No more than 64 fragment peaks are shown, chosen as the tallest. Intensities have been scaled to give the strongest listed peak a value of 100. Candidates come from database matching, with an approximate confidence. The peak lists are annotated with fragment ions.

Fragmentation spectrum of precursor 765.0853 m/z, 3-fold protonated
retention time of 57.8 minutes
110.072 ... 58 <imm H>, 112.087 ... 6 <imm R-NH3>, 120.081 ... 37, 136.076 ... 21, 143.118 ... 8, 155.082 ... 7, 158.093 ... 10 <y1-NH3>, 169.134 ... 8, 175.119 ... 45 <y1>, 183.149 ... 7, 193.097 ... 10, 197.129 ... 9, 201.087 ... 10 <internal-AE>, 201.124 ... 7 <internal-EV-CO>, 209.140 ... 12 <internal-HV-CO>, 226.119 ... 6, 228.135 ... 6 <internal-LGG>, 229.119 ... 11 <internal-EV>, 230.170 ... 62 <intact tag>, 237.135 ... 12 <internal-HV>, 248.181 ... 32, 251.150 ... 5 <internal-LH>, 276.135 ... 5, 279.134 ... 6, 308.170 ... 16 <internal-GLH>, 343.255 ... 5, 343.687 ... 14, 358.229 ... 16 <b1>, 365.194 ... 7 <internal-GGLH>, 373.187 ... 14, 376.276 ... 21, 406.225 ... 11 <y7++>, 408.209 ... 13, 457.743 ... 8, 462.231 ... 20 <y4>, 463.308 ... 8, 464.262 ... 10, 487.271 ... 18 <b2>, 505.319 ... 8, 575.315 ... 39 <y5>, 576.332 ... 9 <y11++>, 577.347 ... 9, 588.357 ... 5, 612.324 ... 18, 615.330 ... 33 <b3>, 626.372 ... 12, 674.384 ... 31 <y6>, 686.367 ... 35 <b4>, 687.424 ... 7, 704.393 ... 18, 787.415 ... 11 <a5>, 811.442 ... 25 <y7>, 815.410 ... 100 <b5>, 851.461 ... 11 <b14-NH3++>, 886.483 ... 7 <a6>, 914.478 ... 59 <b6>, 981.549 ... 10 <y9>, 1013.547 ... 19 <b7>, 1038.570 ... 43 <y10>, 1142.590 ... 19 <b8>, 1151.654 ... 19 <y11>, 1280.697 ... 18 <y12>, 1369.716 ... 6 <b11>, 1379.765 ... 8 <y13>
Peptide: [+229.1629]-QEQAEVVELGGLHVIGTER
Confidence: 99%
Not ruled out: none found
Calculated mass: 2292.2277 Da
Mass error: +2.8 ppm
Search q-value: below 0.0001
Protein: Protein translocase subunit SecA (secA, Q55357)
Location: 648-666
Protein's organism: Synechococcus elongatus
Observed mass: 2292.234 Da

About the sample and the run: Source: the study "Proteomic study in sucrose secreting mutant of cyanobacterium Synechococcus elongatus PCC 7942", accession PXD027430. Sample organism: Synechococcus elongatus PCC 7942 = FACHB-805. Protein digestion was performed with trypsin. MS used: Q Exactive HF.